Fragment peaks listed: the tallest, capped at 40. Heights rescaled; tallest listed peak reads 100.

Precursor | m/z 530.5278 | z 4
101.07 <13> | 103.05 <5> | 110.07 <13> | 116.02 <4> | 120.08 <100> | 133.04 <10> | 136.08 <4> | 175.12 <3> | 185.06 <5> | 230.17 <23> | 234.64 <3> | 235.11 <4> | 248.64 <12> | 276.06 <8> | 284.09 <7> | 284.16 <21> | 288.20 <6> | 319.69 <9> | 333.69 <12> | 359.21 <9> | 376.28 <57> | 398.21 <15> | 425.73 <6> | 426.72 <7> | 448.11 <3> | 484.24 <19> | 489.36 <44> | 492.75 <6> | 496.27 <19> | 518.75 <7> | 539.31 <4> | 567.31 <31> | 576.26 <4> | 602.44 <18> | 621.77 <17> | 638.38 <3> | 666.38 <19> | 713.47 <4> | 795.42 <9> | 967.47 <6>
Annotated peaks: 101.07 -> immonium Q, 110.07 -> immonium H, 120.08 -> immonium F, 133.04 -> immonium C(cam), 230.17 -> intact tag, 248.64 -> b2++, 276.06 -> internal DC[Carbamidomethyl], 284.16 -> b3++, 333.69 -> b4++, 359.21 -> b1, 376.28 -> y1, 398.21 -> b5++, 426.72 -> b6++, 448.11 -> internal GDC[Carbamidomethyl]D, 484.24 -> b7++, 489.36 -> y2, 496.27 -> b2, 539.31 -> a3, 567.31 -> b3, 602.44 -> y3, 621.77 -> b9++, 638.38 -> a4, 666.38 -> b4, 713.47 -> y4-NH3, 795.42 -> b5, 967.47 -> b7
Assignment: [TMT6plex]-EHAVEGDC[Carbamidomethyl]DFQLLK[TMT6plex]
Match probability: 99%
Mods: a TMT 6/10/11-plex tag on the N-terminus, carbamidomethylation on C8 and a TMT 6/10/11-plex tag on K14
Molecular formula: C87[13C]8H149N21[15N]2O29S
Theoretical neutral mass: 2118.0821 Da
Error: -0.0 ppm
Share of listed intensity explained: 87%
Bonds covered: 11 of 13
Protein: Alpha-2-HS-glycoprotein (AHSG, P02765)
Organism: Homo sapiens
Residues the ladder does not order: C8-D9, F10-Q11

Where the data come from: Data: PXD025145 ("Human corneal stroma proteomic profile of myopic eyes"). Taxonomy: Homo sapiens. Cross-sectional case-control study comparing the corneal stroma proteome of eyes with low versus high myopia, using lenticules removed during small incision lenticule extraction surgery. Nine eyes per group were pooled into three mixtures per group, labelled with TMT and analysed together in one multiplex split into fractions; key proteins were validated by PRM. The sample: run type: fraction series; material: corneal stroma tissue (surgical lenticule); clinical group: myopia; tmt channels: low myopia (3 pools) and high myopia (3 pools); fraction: fraction 5. Enzymatic digestion was performed using trypsin. The measurements used Q Exactive as the mass spectrometer and HCD for fragmentation.